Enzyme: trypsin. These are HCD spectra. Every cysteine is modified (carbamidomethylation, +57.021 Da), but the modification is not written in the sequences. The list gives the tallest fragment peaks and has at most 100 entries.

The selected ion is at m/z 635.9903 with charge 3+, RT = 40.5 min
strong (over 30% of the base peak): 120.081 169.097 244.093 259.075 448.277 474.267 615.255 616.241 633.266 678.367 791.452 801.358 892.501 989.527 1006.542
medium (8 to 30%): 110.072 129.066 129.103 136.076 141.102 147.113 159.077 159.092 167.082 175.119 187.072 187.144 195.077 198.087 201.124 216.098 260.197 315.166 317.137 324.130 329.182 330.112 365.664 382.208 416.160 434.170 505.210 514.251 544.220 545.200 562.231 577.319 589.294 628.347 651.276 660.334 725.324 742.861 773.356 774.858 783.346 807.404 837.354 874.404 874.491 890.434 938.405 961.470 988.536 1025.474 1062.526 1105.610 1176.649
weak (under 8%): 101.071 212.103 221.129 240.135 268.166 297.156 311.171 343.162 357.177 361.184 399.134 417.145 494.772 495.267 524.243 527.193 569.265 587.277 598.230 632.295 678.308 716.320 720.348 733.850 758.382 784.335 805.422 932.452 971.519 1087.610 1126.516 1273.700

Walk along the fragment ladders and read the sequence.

Neutral mass 1904.949 Da (precursor m/z 635.9903, 3+).

y series, read from the C-terminus, starting from water plus a proton (19.018):
y1 147.113: +128.095 = K
y2 260.197: +113.084 = L/I
y4 448.277: +188.080 = tentatively G + M, or S + T, order unknown
y5 577.319: +129.042 = E
y6 678.367: +101.048 = T
y7 791.452: +113.085 = L/I
y8 892.501: +101.049 = T
y9 1006.542: +114.041 = N
y10 1105.610: +99.068 = V
y11 1176.649: +71.039 = A
y12 1273.700: +97.051 = P
Remaining mass between the last y ion and MH+: 632.26 = a stretch that the mass alone does not identify

Series: b; read from: N-terminus; start: a proton (1.007):
b(n) 434.170: +433.163 = a stretch that the mass alone does not identify
b(n) 562.231: +128.061 = Q
b(n) 633.266: +71.035 = A
b(n) 801.358: +168.092 = tentatively A + P, order unknown

The steps fix (433.163 Da)QAPAVNTLTE(188.080 Da)LK, where a mass stands for residues that they leave open. Mass does not tell L from I, so L stands for either.

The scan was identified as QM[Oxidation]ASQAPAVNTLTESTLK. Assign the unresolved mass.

433.163 Da is QM[Oxidation]AS, whose residues add up to 433.163.
188.080 Da is ST, whose residues add up to 188.080.
The whole peptide comes to 1904.951 Da, against 1904.949 measured.

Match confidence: 0.99
Identified fragments: 633.266: b6; 678.367: y6; 1006.542: y9; 791.452: y7; 801.358: b8; 169.097: int(AP); 259.075: b2-NH3; 616.241: b6-NH3; 615.255: b6-H2O; 892.501: y8; 448.277: y4; 329.182: int(NTL); 141.102: int(AP-CO); 330.112: b3-NH3; 988.536: y9-H2O; 216.098: int(SQ); 544.220: b5-H2O; 562.231: b5; 159.077: int(AS); 783.346: b8-H2O; 577.319: y5; 628.347: y12-H2O++; 382.208: int(PAVN); 129.103: y1-H2O; 1105.610: y10; 147.113: y1; 416.160: b4-H2O; 434.170: b4; 1176.649: y11; 198.087: int(SQ-H2O); 260.197: y2; 315.166: int(VNT); 545.200: b5-NH3; 874.491: y8-H2O; 784.335: b8-NH3; 268.166: int(PAV); 240.135: int(APA); 569.265: b6-CH4SO; 417.145: b4-NH3; 1087.610: y10-H2O; 495.267: y9-NH3++; 101.071: a1; 1273.700: y12; 311.171: int(NTL-H2O); 212.103: b2-CH4SO; 494.772: y9-H2O++; 297.156: int(QAP)